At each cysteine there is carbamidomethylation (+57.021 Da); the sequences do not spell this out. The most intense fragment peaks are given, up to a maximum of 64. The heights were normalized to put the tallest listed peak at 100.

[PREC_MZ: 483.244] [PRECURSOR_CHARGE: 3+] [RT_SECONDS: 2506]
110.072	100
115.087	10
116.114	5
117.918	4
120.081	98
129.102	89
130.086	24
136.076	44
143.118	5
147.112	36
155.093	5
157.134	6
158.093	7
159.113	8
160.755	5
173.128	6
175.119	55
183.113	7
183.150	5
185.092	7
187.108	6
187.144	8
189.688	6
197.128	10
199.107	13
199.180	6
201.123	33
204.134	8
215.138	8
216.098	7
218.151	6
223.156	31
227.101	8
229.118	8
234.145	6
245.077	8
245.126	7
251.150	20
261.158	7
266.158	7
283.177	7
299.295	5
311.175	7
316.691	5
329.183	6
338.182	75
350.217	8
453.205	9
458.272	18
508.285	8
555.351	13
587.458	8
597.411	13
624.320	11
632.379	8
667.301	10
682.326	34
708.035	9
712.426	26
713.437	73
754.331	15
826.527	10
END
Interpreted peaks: 175.119 is y1 +R | 338.182 is y2 +Y | 453.205 is y3 +D | 667.301 is y5 +VD | 754.331 is y6 +S | 266.158 is b2 +HK | 158.093 is y1-17 | 110.072 is immonium H | 136.076 is immonium Y
Candidate peptides:
* HKLDVTSVDDYR (98%)
Mods: none; Chemical formula: C62H98N18O22; Monoisotopic mass: 1446.7103 Da; Explained intensity: 29%; Cleavages seen: 6 of 11; Neutral mass: 1446.710 Da; Order not fixed by the main ion series: H1-K2, L3-T6, V8-D9

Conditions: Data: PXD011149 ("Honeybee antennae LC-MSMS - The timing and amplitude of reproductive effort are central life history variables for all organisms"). Sample: Apis mellifera. The peptides result from digestion with trypsin. What were the spectra measured on? Q Exactive.